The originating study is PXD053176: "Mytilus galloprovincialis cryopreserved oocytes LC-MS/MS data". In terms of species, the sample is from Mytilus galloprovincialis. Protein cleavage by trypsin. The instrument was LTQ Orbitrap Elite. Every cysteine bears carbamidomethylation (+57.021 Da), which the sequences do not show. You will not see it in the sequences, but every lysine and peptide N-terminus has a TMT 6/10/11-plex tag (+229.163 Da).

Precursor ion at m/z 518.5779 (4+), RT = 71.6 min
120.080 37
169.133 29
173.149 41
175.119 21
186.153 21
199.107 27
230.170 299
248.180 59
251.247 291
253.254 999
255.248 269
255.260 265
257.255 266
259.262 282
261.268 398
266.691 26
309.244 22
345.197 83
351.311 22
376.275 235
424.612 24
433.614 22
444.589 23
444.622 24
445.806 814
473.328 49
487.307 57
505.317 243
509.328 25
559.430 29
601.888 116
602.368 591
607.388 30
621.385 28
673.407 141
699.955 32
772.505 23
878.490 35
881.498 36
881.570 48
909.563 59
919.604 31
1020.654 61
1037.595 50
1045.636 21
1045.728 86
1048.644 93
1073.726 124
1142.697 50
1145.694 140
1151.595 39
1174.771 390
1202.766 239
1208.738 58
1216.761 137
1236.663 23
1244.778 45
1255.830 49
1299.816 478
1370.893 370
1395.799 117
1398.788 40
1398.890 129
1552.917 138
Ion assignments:
376.275 → y1 +K
505.317 → y2 +E
602.368 → y3 +P
673.407 → y4 +A
1073.726 → b3 +KKE
1202.766 → b4 +E
601.888 → b4++
1299.816 → b5 +P
1398.890 → b6 +V
487.307 → y2-H2O
559.430 → a1
1045.728 → a3
1174.771 → a4
1370.893 → a6
230.170 → intact tag
Peptide call: KKEEPVAPEK - very high
Elemental formula: C83[13C]16H167N17[15N]4O25
Theoretical neutral mass: 2070.2860 Da
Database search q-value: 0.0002
Organism: Mytilus galloprovincialis
Observed mass: 2070.282 Da
Order taken from the database: K1-E3